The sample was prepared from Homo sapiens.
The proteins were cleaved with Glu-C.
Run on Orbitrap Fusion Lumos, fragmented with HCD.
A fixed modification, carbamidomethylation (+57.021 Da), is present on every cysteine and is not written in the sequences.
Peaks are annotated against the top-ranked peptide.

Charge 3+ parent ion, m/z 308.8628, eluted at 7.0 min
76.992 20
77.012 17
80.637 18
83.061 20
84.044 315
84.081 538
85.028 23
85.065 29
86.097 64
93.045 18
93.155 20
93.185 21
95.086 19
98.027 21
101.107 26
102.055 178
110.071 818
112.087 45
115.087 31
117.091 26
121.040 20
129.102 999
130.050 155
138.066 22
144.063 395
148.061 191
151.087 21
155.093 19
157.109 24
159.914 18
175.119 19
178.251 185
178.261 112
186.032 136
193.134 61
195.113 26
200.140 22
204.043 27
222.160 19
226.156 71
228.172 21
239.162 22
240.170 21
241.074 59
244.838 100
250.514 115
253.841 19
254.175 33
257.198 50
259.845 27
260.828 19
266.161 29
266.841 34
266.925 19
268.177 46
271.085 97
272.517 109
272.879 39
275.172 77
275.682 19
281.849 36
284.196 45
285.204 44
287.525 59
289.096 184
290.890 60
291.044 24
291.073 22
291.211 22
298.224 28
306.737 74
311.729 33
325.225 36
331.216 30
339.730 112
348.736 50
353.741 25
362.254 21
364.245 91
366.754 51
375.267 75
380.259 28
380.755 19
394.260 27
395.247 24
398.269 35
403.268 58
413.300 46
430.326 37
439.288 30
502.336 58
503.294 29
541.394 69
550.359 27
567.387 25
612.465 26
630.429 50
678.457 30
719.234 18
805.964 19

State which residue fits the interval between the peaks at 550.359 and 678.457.
gap=128.098; residue=lysine (K); residue mass=128.095

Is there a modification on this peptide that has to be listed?
No.

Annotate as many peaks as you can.
110.071 is imm H, 84.081 is imm K-NH3, 84.044 is imm E-H2O, 148.061 is y1, 102.055 is imm E, 130.050 is y1-H2O, 339.730 is b5 2+, 112.087 is imm R-NH3, 678.457 is b5, 331.216 is b5-NH3 2+, 266.161 is b2, 380.259 is b6-H2O 2+, 394.260 is y6 2+, 550.359 is b4, 101.107 is imm K, 275.682 is b4 2+, 380.755 is b6-NH3 2+

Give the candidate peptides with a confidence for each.
HKRKKVE
Chance of being right: 0.99

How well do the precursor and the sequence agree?
The theoretical value, m/z 308.8628, yields a relative error of +0.1 ppm.